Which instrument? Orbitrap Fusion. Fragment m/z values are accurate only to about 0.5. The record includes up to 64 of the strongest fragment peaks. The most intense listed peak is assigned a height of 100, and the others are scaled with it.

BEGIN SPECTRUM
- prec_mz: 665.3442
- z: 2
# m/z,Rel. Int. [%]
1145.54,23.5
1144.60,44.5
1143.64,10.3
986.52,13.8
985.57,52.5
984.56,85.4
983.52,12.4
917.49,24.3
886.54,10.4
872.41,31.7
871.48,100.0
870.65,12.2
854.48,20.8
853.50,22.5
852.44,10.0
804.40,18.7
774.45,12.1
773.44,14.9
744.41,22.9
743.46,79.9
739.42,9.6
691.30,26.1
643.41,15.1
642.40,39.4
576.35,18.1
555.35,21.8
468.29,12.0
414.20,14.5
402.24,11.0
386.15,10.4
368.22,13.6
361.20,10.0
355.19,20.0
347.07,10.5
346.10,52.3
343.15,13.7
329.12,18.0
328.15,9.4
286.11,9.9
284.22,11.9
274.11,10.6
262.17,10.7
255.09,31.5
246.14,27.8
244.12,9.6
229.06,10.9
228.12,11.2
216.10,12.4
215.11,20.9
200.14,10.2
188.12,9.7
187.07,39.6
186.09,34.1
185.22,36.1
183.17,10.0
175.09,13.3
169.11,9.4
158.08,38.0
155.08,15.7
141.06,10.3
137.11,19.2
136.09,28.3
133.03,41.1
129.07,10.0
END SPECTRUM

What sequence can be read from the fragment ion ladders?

Precursor m/z 665.3442, charge 2+, neutral mass 1328.674 Da.

In the y series, reading runs from the C-terminus and begins at water plus a proton (19.018):
y ion 185.22: +166.20 = an unresolved gap
y ion 284.22: +99.00 = V
y ion 355.19: +70.97 = A
y ion 468.29: +113.10 = L/I
y ion 555.35: +87.06 = S
y ion 642.40: +87.05 = S
y ion 743.46: +101.06 = T
y ion 871.48: +128.02 = K/Q
y ion 984.56: +113.08 = L/I
y ion 1144.60: +160.04 = C(+57.02)
MH+ - last y ion: 185.08 = possibly A + N, or G + K/Q (order not shown)

Reading, N- to C-terminus: {185.08}C[+57.0215]L(K/Q)TSSLAV{166.20} (unresolved stretches are given as masses). Mass does not tell L from I, so L stands for either.

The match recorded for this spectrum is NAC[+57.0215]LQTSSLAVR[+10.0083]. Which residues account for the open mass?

- NA: calculated 185.080, observed 185.08
- R[+10.0083]: calculated 166.109, observed 166.20
Peptide mass: 1328.675 Da (calculated).

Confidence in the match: confident
What each peak is:
* 871.48 = y8+
* 984.56 = y9+
* 743.46 = y7+
* 985.57 = y9+ isotope
* 346.10 = b3+
* 1144.60 = y10+
* 642.40 = y6+
* 158.08 = a2+
* 185.22 = y1+
* 872.41 = y8+ isotope
* 744.41 = y7+ isotope
* 853.50 = y8-H2O+
* 555.35 = y5+
* 355.19 = y3+
* 329.12 = b3-NH3+
* 643.41 = y6+ isotope
* 468.29 = y4+
* 284.22 = y2+
* 328.15 = b3-H2O+
* 169.11 = b2-NH3+